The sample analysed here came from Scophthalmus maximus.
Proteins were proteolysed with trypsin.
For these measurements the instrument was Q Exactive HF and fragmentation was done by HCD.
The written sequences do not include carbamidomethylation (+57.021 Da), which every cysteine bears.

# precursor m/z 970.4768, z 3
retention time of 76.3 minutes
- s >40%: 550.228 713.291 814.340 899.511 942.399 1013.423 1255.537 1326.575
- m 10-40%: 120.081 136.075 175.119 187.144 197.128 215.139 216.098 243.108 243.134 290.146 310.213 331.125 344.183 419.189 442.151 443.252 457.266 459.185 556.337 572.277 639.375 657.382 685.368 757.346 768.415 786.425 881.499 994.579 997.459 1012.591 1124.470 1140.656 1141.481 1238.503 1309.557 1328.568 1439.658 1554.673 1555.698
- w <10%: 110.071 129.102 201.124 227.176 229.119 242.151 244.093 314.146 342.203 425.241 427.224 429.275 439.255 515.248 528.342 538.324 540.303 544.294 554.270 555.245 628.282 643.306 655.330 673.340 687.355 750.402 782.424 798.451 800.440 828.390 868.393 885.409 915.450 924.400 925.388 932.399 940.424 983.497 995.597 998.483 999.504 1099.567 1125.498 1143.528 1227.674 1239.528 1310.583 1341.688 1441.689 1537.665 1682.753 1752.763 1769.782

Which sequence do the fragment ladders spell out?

A neutral mass of 2908.409 Da follows from the precursor at m/z 970.4768 with charge 3+.

The y series is read from the C-terminus and starts from water plus a proton (19.018):
y1 175.119: +156.101 = R
y2 290.146: +115.027 = D
y3 419.189: +129.043 = E
y4 550.228: +131.039 = M
y5 713.291: +163.063 = Y
y6 814.340: +101.049 = T
y7 942.399: +128.059 = Q
y 1255.537: +313.138 = residues left unassigned
y 1326.575: +71.038 = A
y 1439.658: +113.083 = L/I
y 1554.673: +115.015 = D
y 1769.782: +215.109 = a gap consistent with K + S, or N + T, or Q + S
From the last y ion to the whole peptide (MH+): 1139.63 = residues left unassigned

b series (read from the N-terminus; start 1.007, a proton):
b2 215.139: +214.132 = a gap consistent with L/I + T
b4 457.266: +242.127 = a gap consistent with E + L/I, or K + N
b5 556.337: +99.071 = V
b6 657.382: +101.045 = T
b7 786.425: +129.043 = E
b8 899.511: +113.086 = L/I
b9 1012.591: +113.080 = L/I
b10 1140.656: +128.065 = Q
b11 1227.674: +87.018 = S

Between the cleavages of b 1227.674 and y 1554.673, by the precursor mass: 128.08 = Q

These steps get as far as {214.132}{242.127}VTELLQSQDLA{313.138}QTYMEDR, leaving the gaps open. L stands for leucine or isoleucine, which have the same mass.

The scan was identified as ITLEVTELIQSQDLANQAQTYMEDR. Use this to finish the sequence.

The gap of 214.132 is IT, calculated 214.132.
The gap of 242.127 is LE, calculated 242.127.
The gap of 313.138 is NQA, calculated 313.139.
The peptide's calculated mass is 2908.412 Da.

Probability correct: 0.99
Explained peaks:
ion	m/z
y1	175.119
y2	290.146
y3	419.189
y4	550.228
y5	713.291
y6	814.340
y7	942.399
y10	1255.537
y11	1326.575
y12	1439.658
y13	1554.673
y14	1682.753
y15	1769.782
b2	215.139
b4	457.266
b5	556.337
b6	657.382
b7	786.425
b8	899.511
b9	1012.591
b10	1140.656
b11	1227.674
y9-NH3	1124.470
y10-NH3	1238.503
y11-NH3	1309.557
y13-NH3	1537.665
y15-NH3	1752.763
y16-H2O^2	940.424
y17-NH3^2	997.459
b2-H2O	197.128
b3-H2O	310.213
b4-H2O	439.255
b5-H2O	538.324
b6-H2O	639.375
b7-H2O	768.415
b8-H2O	881.499
b9-H2O	994.579
a2	187.144
a5	528.342
int(VT)	201.124
int(QS)	216.098
int(LI)	227.176
int(EV)	229.119
int(IQ)	242.151
int(NQ)	243.108
int(LE)	243.134
int(QD)	244.093
int(ANQ)	314.146
int(SQD)	331.125
int(LEV)	342.203
int(TLE)	344.183
int(TLEV)	443.252
int(QSQD)	459.185
immonium Y	136.075